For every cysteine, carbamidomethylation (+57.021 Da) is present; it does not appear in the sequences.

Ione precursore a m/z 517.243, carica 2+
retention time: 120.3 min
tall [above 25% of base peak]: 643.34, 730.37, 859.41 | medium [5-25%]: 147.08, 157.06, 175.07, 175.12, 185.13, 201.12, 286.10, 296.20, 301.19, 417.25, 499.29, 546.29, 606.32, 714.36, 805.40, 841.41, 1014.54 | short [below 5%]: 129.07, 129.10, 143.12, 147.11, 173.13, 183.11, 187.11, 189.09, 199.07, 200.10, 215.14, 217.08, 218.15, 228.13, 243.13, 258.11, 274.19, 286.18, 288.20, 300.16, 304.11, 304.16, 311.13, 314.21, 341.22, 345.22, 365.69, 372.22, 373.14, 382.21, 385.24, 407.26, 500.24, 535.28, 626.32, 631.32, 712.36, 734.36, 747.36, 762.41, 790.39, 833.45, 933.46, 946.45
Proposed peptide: SSESPELER
Confidence: confident, 99%
Modifications: none | Calculated mass: 1032.4724 Da | Matched intensity: 63% | Cleavages seen: 8 of 8 | Observed mass: 1032.471 Da | Order not shown by the fragments: none
Marked peaks:
147.08  a2
157.06  b2-H2O
175.07  b2
175.12  y1
189.09  SE-CO internal
199.07  SE-H2O internal
215.14  EL-CO internal
217.08  SE internal
243.13  EL internal
286.10  b3-H2O
304.11  b3
304.16  y2
365.69  y6++
373.14  b4-H2O
417.25  y3
546.29  y4
626.32  y5-NH3
643.34  y5
712.36  y6-H2O
730.37  y6
841.41  y7-H2O
859.41  y7
946.45  y8

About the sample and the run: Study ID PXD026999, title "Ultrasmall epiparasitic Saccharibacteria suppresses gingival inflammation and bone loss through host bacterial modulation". In terms of species, the sample is from Schaalia odontolytica. The study asks how association with the ultrasmall epibiont Saccharibacteria (TM7) changes its host bacterium Schaalia odontolytica XH001 and its ability to induce periodontal inflammation. Cell wall proteomes of XH001 cultures with and without the TM7 epibiont (5 biological replicates each) were compared by nanoLC-MS/MS. Proteins were digested with trypsin. The experiment used Orbitrap Fusion as its mass spectrometer.